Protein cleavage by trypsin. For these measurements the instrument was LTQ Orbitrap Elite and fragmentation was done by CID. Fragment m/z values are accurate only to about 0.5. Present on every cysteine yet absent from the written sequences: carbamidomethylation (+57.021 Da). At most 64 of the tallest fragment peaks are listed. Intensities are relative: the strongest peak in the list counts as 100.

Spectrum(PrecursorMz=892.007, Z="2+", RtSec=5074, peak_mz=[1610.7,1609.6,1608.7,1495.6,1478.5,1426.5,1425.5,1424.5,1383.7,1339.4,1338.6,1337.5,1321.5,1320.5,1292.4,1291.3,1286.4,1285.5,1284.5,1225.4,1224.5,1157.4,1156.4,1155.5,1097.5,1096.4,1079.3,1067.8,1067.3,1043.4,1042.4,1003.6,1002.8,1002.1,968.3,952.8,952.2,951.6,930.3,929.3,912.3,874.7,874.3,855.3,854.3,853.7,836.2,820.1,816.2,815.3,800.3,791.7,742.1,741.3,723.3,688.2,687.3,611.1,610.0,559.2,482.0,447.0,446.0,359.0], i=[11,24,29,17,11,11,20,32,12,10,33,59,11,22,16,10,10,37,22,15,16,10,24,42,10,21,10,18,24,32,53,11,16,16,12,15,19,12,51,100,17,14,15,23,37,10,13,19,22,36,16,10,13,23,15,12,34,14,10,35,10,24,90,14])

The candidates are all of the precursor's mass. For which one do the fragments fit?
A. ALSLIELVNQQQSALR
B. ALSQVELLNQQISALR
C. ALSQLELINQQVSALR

B, which is ALSQVELLNQQISALR.

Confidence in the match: very strong
Assigned peaks: {"359.0": "y3", "446.0": "y4", "447.0": "y4 iso1", "482.0": "b5-NH3", "559.2": "y5", "610.0": "b6-H2O", "611.1": "b6-NH3", "687.3": "y6", "688.2": "y6 iso1", "741.3": "b7", "742.1": "b7 iso1", "815.3": "y7", "816.2": "y7 iso1", "854.3": "b8", "855.3": "b8 iso1", "912.3": "y8-NH3", "929.3": "y8", "930.3": "y8 iso1", "968.3": "b9", "1042.4": "y9", "1043.4": "y9 iso1", "1079.3": "b10-NH3", "1096.4": "b10", "1097.5": "b10 iso1", "1155.5": "y10", "1156.4": "y10 iso1", "1224.5": "b11", "1225.4": "b11 iso1", "1284.5": "y11", "1320.5": "b12-NH3", "1321.5": "b12-NH3 iso1", "1337.5": "b12", "1338.6": "b12 iso1", "1383.7": "y12", "1424.5": "b13", "1425.5": "b13 iso1", "1495.6": "b14", "1608.7": "b15", "1609.6": "b15 iso1"}